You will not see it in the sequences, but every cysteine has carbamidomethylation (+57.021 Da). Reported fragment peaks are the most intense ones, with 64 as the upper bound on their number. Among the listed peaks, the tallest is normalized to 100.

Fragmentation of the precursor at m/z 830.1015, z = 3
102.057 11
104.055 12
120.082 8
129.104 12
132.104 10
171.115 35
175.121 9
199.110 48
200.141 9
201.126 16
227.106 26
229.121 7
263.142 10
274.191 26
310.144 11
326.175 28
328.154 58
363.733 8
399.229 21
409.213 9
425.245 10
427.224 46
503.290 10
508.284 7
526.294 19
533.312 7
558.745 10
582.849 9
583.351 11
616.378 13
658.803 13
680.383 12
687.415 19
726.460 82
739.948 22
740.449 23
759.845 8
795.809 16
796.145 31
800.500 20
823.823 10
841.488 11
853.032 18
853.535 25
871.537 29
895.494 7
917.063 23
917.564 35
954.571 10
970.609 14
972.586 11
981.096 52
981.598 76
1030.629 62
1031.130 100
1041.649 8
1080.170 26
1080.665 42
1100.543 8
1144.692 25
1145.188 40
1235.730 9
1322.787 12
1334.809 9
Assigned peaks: imm(E) (102.057); imm(M) (104.055); y1-H2O (129.104); b2 (201.126); y4 (503.290); y5 (616.378); b12++ (658.803); y6 (687.415); b14++ (759.845); y7 (800.500); y8-H2O (853.535); y8 (871.537); y9 (970.609); y10 (1041.649)
Top candidate: ISPAEKDETDTEMAVALALNELK
Chance of being right: 0.90
Modified residues: none; Chemical formula: C106H178N26O40S; Calculated monoisotopic mass: 2487.2414 Da; Mass error: +16.6 ppm; Share of listed intensity explained: 15%; Bond coverage: 9 of 22; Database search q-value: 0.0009; From protein: Thiamine diphosphokinase (RAK27_17190, A0AAW9K982); Protein positions: 73-95; Organism: Carnobacterium maltaromaticum; Observed mass: 2487.283 Da; Order taken from the database: I1-S2, P3-E12, N20-K23

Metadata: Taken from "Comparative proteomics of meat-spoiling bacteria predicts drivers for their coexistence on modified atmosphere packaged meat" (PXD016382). Experimental condition: material: bacterial cells; medium: meat simulation medium; time: exponential growth phase. Proteins were subjected to digestion with trypsin. Peptides were fragmented with HCD and the spectra were recorded on Q Exactive HF-X.